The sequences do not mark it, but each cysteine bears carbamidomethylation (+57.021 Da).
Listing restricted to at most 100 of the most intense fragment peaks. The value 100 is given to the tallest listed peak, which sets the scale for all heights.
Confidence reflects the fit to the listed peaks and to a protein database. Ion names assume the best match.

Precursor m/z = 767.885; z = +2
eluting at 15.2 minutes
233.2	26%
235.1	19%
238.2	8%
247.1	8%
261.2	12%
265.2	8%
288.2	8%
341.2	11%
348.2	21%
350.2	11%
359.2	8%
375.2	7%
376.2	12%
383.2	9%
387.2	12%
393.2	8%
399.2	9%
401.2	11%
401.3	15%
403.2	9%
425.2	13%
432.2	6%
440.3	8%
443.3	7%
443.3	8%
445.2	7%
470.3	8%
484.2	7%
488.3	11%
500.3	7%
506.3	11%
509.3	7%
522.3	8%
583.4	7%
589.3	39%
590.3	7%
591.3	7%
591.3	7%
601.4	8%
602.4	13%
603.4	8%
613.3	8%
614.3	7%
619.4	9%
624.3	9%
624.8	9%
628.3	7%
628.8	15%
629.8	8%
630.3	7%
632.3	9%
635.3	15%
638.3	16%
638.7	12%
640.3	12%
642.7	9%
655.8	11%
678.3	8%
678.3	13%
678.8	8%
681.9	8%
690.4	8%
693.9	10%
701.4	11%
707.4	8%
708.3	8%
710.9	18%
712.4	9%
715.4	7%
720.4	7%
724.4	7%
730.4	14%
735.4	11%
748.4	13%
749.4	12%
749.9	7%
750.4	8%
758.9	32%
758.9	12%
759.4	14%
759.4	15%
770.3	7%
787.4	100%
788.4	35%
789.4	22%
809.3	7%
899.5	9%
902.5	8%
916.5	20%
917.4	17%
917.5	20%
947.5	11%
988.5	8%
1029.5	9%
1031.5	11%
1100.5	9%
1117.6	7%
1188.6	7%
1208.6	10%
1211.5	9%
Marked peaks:
787.4  y7
589.3  y5
788.4  y7 iso1
758.9  prec-H2O++
233.2  a2
348.2  b3
916.5  y8
401.3  b4-H2O
730.4  b7-H2O
748.4  b7
261.2  b2
506.3  b5
488.3  b5-H2O
1029.5  y9
619.4  b6
899.5  y8-NH3
601.4  b6-H2O
690.4  y6
591.3  a6
590.3  y5 iso1
720.4  a7
770.3  y7-NH3
Proposed sequence: IFSASLEPTPEESK
Estimated probability: 99%
Modifications: none | Chemical formula: C68H107N15O25 | Share of listed intensity explained: 35% | Bonds covered: 7 of 13 | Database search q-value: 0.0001 | Source protein: Regulator of the glycerol channel 1 (RGC1, Q06108) | Protein positions: 697-710

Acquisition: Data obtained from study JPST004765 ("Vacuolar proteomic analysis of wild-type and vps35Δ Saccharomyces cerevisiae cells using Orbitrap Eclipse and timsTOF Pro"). Sampled organism(s): Saccharomyces cerevisiae. Sample details: strain: BY4741; material: isolated vacuoles; genotype: vps35 deletion; time: stationary phase. Enzymatic digestion was performed using trypsin. The fragment scans are low resolution (about ±0.5 m/z).